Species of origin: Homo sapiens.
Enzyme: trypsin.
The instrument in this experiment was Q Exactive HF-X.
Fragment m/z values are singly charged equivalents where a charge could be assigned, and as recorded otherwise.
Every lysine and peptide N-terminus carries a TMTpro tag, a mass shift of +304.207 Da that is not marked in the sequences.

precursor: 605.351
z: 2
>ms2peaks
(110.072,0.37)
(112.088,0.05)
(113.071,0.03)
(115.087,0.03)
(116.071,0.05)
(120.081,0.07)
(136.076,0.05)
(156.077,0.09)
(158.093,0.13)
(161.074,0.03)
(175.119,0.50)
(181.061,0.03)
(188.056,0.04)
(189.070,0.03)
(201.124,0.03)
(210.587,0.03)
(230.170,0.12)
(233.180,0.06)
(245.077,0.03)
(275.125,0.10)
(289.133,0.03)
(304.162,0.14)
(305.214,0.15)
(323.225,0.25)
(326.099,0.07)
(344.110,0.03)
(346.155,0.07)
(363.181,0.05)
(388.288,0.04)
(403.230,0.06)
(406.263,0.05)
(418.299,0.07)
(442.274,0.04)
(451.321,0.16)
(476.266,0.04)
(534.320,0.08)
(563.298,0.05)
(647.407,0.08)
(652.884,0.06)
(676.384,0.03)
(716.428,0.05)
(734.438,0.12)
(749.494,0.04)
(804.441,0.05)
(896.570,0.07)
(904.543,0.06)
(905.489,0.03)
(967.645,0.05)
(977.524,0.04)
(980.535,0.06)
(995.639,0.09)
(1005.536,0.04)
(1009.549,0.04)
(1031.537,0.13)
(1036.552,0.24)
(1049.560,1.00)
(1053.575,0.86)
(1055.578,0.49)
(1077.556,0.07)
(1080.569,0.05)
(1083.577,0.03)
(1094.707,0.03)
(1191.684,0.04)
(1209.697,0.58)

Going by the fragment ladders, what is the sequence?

A neutral mass of 1208.687 Da follows from the precursor at m/z 605.351 with charge 2+.

From a start of water plus a proton (19.018), the y ions read from the C-terminal end:
y1 175.119: +156.101 = R
y3 363.181: +188.062 = a mass that would fit G + M, or S + T
y4 476.266: +113.085 = L/I
y5 563.298: +87.032 = S
y6 676.384: +113.086 = L/I
y7 804.441: +128.057 = Q
What remains between the final y ion and the whole peptide (MH+)? 405.25 = T with the terminal +304.21

b series, reading in from the N-terminus, initial value a proton (1.007):
b1 406.263: +405.256 = T with the terminal +304.21
b2 534.320: +128.057 = Q
b3 647.407: +113.087 = L/I
b4 734.438: +87.031 = S
b6 904.543: +170.105 = a mass that would fit A + V, or G + L/I
From: last b ion; to: whole peptide (MH+ - H2O); difference: 287.14 = a mass that would fit M + R, or T + W

b 904.543 plus y 363.181 differs from the neutral mass plus two protons by 57.02 = G
b 904.543 plus y 175.119 differs from the neutral mass plus two protons by 131.04 = M

We match the spectrum to TQLSIGMR, calculated mass 1208.687 Da. Telling L from I takes more than these masses.

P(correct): 0.99
Ion assignments:
mz,ion
175.12,y1
363.18,y3
476.27,y4
563.30,y5
676.38,y6
804.44,y7
406.26,b1
534.32,b2
647.41,b3
734.44,b4
904.54,b6
158.09,y1-NH3
289.13,y2-NH3
346.16,y3-NH3
716.43,b4-H2O
1209.70,prec
112.09,immonium R-NH3
305.21,cleaved tag